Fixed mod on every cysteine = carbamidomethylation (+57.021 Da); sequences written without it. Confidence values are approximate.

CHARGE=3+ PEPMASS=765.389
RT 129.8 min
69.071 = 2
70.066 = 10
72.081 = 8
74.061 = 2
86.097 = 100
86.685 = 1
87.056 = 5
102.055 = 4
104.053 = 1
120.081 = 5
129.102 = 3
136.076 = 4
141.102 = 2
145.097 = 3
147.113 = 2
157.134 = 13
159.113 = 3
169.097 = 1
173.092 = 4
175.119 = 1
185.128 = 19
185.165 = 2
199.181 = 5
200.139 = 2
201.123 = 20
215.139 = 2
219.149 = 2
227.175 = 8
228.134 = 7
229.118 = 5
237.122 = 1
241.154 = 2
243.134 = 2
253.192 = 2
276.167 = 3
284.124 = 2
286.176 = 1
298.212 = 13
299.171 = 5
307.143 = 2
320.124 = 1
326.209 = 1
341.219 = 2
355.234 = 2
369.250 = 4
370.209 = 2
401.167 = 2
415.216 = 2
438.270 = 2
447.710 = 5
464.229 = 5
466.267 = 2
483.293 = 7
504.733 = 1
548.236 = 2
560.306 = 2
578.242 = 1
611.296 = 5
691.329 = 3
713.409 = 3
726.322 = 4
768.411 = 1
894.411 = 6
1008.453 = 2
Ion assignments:
  175.119 y1 +R
  276.167 y2 +T
  464.229 y4 +GM
  611.296 y5 +F
  726.322 y6 +D
  894.411 y8 +PA
  447.710 y8++
  1008.453 y9 +N
  504.733 y9++
  185.128 b2 +AI
  298.212 b3 +L
  369.250 b4 +A
  483.293 b5 +N
  466.267 b5-NH3
  157.134 a2
  141.102 int(PA-CO)
  169.097 int(PA)
  199.181 int(IL-CO)
  200.139 int(LN-CO)
  215.139 int(EI-CO)
  227.175 int(IL)
  228.134 int(LN)
  243.134 int(EI)
  284.124 int(PAD)
  299.171 int(LAN)
  320.124 int(DFG)
  341.219 int(ILN)
  438.270 int(ILNP)
  578.242 int(PSTYE)
  691.329 int(PSTYEI)
  70.066 Imm-P
  74.061 Imm-T
  86.097 Imm-L/I
  87.056 Imm-N
  102.055 Imm-E
  104.053 Imm-M
  120.081 Imm-F
  136.076 Imm-Y
Proposed sequence: AILANPSTYEILNPADFGMTR
How sure: 0.99
Chemical formula: C102H160N26O32S
Monoisotopic mass: 2293.1413 Da
Matched intensity: 77%
Cleavages seen: 11 of 20
Species: Cryptococcus neoformans
Measured neutral mass: 2293.145 Da
Order not shown by the fragments: A1-I2, P6-L12, P14-A15, G18-M19

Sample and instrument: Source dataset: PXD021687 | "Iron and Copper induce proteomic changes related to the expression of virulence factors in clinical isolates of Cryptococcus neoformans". The sample was prepared from Cryptococcus neoformans VNI. Recorded for this sample: strain: clinical isolate 2807 (VNI); material: cytoplasmic protein extract of yeast cells; medium: minimal medium. Protein cleavage by trypsin. MS used: Q Exactive HF.